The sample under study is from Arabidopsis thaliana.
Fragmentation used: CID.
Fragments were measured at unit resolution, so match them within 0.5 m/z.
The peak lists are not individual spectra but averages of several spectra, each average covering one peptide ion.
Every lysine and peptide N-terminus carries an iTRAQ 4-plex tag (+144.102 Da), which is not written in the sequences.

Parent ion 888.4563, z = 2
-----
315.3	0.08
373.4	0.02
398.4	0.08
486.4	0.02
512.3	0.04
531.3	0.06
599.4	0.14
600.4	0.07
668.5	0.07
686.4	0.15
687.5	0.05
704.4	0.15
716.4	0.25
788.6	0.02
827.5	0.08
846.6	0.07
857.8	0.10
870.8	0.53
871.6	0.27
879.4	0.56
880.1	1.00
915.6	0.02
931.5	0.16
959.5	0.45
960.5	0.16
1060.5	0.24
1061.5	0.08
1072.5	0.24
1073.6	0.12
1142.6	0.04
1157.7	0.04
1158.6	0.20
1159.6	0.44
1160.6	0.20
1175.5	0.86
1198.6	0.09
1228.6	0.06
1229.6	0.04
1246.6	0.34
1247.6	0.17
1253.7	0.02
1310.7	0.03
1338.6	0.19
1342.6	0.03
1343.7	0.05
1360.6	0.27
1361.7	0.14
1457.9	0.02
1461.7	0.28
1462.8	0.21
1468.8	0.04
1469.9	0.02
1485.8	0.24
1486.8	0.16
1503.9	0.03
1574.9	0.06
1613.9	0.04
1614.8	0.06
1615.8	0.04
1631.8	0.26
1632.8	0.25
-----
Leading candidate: GITNSSLNEDYFK
Match probability: 99%
Calculated mass: 1774.8981 Da | Share of listed intensity explained: 69% | Bonds covered: 12 of 12 | Source protein: Pyruvate, phosphate dikinase regulatory protein 1, chloroplastic (RP1, O49562) | Protein positions: 228-240 | Protein's organism: Arabidopsis thaliana
Labelled peaks:
315.3	b2+
398.4	b3-H2O+
512.3	b4-H2O+
599.4	b5-H2O+
686.4	b6-H2O+
704.4	b6+
716.4	y4+
827.5	y5-H2O+
879.4	precursor-H2O++
931.5	b8+
959.5	y6+
960.5	y6+ M+1
1060.5	b9+
1061.5	b9+ M+1
1072.5	y7+
1073.6	y7+ M+1
1142.6	y8-NH3+
1157.7	b10-H2O+
1158.6	b10-NH3+
1159.6	y8+
1160.6	y8+ M+1
1175.5	b10+
1228.6	y9-H2O+
1246.6	y9+
1247.6	y9+ M+1
1310.7	a11+
1338.6	b11+
1342.6	y10-H2O+
1343.7	y10-NH3+
1360.6	y10+
1361.7	y10+ M+1
1461.7	y11+
1462.8	y11+ M+1
1468.8	b12-NH3+
1469.9	b12-NH3+ M+1
1485.8	b12+
1486.8	b12+ M+1
1574.9	y12+